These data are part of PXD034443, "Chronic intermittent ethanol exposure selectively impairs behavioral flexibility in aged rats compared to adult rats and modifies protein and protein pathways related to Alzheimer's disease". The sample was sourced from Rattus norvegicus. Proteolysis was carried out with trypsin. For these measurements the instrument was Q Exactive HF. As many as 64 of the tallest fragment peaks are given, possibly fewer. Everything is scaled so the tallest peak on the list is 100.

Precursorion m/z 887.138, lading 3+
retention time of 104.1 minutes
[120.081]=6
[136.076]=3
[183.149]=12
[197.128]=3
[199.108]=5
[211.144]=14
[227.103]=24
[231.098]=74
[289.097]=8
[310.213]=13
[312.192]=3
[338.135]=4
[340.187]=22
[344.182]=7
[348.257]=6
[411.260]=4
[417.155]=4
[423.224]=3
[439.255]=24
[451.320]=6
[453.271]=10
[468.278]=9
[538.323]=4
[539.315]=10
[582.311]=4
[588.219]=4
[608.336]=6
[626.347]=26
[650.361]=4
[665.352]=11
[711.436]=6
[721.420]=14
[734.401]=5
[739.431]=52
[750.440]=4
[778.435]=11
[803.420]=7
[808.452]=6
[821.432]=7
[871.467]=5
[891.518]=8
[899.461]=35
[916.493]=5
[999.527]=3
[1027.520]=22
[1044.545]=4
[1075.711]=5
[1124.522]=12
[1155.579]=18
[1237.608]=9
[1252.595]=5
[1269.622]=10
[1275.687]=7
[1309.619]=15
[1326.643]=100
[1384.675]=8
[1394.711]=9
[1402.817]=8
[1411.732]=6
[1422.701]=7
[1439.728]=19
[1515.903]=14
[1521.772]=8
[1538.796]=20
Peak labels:
mz,ion
231.098,y2 +PD
344.182,y3 +L
468.278,b1 +[TMTpro]-Y
539.315,b2 +A
626.347,b3 +S
739.431,b4 +I
899.461,b5 +C[Carbamidomethyl]
1027.520,b6 +Q
1155.579,b7 +Q
1269.622,b8 +N
1326.643,b9 +G
1439.728,b10 +I
1538.796,b11 +V
439.255,y4-H2O
665.352,y6-H2O
608.336,b3-H2O
721.420,b4-H2O
1252.595,b8-NH3
1309.619,b9-NH3
1422.701,b10-NH3
1521.772,b11-NH3
711.436,a4
871.467,a5
999.527,a6
1411.732,a10
183.149,PI-CO internal
197.128,VP internal
199.108,EP-CO internal
211.144,PI internal
227.103,EP internal
289.097,C[Carbamidomethyl]Q internal
310.213,IVP internal
340.187,PEI internal
417.155,C[Carbamidomethyl]QQ internal
453.271,PEIL internal
136.076,immonium Y
Matches:
#1 [TMTpro]-YASIC[Carbamidomethyl]QQNGIVPIVEPEILPD - 0.99
Modifications: a TMTpro tag on the N-terminus and carbamidomethylation on C5
Molecular formula: C113[13C]7H192N26[15N]2O37S
Theoretical neutral mass: 2658.3899 Da
Explained intensity: 78%
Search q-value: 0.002
Order taken from the database: P12-I18, P20-D21